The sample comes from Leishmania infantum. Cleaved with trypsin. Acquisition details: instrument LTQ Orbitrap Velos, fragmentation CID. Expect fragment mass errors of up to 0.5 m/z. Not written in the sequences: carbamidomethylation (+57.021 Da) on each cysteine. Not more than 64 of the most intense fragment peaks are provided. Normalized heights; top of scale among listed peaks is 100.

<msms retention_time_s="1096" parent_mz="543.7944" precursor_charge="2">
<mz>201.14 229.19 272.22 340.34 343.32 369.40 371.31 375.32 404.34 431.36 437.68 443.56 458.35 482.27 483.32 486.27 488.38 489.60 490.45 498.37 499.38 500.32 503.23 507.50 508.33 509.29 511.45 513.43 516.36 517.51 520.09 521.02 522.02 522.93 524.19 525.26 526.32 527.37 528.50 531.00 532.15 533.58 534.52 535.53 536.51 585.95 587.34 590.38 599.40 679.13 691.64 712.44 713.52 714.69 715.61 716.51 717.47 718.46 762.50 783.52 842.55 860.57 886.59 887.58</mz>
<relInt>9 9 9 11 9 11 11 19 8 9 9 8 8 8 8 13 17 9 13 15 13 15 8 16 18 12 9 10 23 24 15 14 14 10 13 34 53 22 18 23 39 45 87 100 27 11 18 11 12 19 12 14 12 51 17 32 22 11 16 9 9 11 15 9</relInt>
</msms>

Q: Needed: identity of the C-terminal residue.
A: Arginine (R)

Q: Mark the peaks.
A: y3 375.32, y4 488.38, y5 587.34, y6 716.51, y8 886.59, y9²⁺ 508.33, b2 201.14, b3 272.22, b4 371.31, b5 500.32, b6 599.40, b7 712.44, b8 783.52, b5-H2O 482.27, a4 343.32, p-H2O²⁺ 534.52, y8 iso1 887.58

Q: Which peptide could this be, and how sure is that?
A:
1) AEAVEVLAER (high)

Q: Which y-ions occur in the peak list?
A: y3, y4, y5, y6, y8 and y9.

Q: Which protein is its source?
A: Hypothetical_protein_-_conserved (LINF_270018600, A0A6L0XHD5), residues 203 to 212.

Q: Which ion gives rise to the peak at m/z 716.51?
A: m/z 716.51 is identified as y6, representing the last 6 residues (EVLAER), charge 1+.